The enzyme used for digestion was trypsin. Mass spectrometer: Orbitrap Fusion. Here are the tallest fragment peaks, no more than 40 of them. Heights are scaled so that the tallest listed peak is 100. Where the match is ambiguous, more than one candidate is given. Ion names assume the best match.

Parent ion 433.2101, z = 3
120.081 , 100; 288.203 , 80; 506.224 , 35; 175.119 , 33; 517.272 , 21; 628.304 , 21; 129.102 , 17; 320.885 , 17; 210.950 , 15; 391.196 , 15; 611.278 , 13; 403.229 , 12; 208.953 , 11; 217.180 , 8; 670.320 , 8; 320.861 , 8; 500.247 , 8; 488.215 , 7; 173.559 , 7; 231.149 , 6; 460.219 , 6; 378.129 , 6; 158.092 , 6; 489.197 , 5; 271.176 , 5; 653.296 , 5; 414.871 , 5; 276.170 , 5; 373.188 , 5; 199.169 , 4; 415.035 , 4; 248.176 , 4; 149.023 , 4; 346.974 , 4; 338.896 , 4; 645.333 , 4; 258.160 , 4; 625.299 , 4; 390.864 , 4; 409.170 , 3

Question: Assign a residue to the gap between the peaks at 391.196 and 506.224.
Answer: Peak-to-peak difference 115.028; matches aspartate (D), residue mass 115.027.

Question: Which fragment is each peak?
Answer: 175.12 = y(1) +R, 288.20 = y(2) +L, 403.23 = y(3) +D, 517.27 = y(4) +N, 645.33 = y(5) +Q, 276.17 = b(2) +KF, 391.20 = b(3) +D, 506.22 = b(4) +D, 653.30 = b(5) +F, 158.09 = y(1)-NH3, 271.18 = y(2)-NH3, 500.25 = y(4)-NH3, 628.30 = y(5)-NH3, 258.16 = b(2)-H2O, 373.19 = b(3)-H2O, 488.22 = b(4)-H2O, 489.20 = b(4)-NH3, 248.18 = a(2), 625.30 = a(5), 378.13 = internal FDD, 120.08 = immonium F

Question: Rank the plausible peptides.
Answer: KFDDFQNDLR
Probability correct: 0.99
Not ruled out: none

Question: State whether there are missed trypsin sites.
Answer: After K1; 1 in total.